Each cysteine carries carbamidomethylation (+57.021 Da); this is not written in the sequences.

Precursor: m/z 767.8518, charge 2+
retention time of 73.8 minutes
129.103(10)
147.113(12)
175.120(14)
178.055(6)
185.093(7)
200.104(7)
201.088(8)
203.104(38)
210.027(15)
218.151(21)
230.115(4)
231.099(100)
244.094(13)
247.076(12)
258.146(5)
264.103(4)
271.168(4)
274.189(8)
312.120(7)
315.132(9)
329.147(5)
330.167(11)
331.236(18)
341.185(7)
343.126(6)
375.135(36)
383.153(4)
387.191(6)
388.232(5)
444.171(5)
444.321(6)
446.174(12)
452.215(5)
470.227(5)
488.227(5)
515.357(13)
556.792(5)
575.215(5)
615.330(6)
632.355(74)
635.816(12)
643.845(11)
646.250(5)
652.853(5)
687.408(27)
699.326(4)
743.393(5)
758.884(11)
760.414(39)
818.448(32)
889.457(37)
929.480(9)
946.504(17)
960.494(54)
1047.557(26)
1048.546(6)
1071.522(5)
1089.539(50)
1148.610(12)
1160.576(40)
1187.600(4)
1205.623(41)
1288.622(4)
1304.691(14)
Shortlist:
  MDQAEAEQPFNVR: 99%
Modified residues: none; Monoisotopic mass: 1533.6882 Da; Precursor error: +0.6 ppm; Bonds covered: 10 of 12; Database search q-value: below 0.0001
Explained peaks: 175.120 is y1, 200.104 is internal QA, 201.088 is internal AE, 244.094 is internal DQ, 247.076 is b2, 274.189 is y2, 315.132 is internal DQA, 329.147 is internal QAE, 375.135 is b3, 388.232 is y3, 446.174 is b4, 575.215 is b5, 615.330 is y5-NH3, 632.355 is y5, 635.816 is y11-H2O(2+), 646.250 is b6, 743.393 is y6-NH3, 760.414 is y6, 889.457 is y7, 960.494 is y8, 1071.522 is y9-H2O, 1089.539 is y9, 1160.576 is y10
Probable second peptide in the scan: TEVGTTQMGDAIIAK [z=2] - 147.113 is y1, 218.151 is y2, 231.099 is b2, 330.167 is b3, 331.236 is y3, 387.191 is b4, 444.321 is y4, 515.357 is y5, 687.408 is y7, 818.448 is y8, 946.504 is y9, 1047.557 is y10, 1148.610 is y11, 1205.623 is y12, 1304.691 is y13

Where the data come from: The digesting enzyme was trypsin. These spectra were measured on Q Exactive.